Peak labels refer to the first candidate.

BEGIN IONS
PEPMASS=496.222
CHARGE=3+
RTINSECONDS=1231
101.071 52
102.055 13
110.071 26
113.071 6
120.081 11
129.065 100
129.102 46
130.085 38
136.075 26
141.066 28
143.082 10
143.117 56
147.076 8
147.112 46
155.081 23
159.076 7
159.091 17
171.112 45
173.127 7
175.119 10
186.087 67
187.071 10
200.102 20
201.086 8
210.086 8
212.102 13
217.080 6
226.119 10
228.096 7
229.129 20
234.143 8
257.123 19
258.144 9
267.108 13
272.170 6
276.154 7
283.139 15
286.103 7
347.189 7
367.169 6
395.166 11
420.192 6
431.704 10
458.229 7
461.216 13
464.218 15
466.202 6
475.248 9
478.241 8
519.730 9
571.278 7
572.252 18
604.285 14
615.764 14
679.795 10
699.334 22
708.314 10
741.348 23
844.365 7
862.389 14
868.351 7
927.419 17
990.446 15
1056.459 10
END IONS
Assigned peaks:
147.112,y1
276.154,y2
347.189,y3
475.248,y4
604.285,y5
741.348,y6
927.419,y7
464.218,y7 2+
1056.459,y8
572.252,y9 2+
615.764,y10 2+
679.795,y12 2+
708.314,y13 2+
129.065,b2
186.087,b3
257.123,b4
129.102,y1-H2O
130.085,y1-NH3
258.144,y2-H2O
458.229,y4-NH3
519.730,y8-H2O 2+
101.071,a2
229.129,a4
141.066,internal AS-H2O
159.076,internal AS
200.102,internal QA
201.086,internal AE
217.080,internal SE
267.108,internal HE
395.166,internal HEQ
466.202,internal HEQA
102.055,imm. E
110.071,imm. H
159.091,imm. W
Match: AGGASSEWHEQAEK (99%)
Modified residues: none; Elemental formula: C62H91N19O24; Explained intensity: 64%; Bond coverage: 13 of 13; Residues the ladder does not order: none

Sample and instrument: The protein sample was treated with trypsin for digestion. Data were collected with HCD fragmentation on Q Exactive.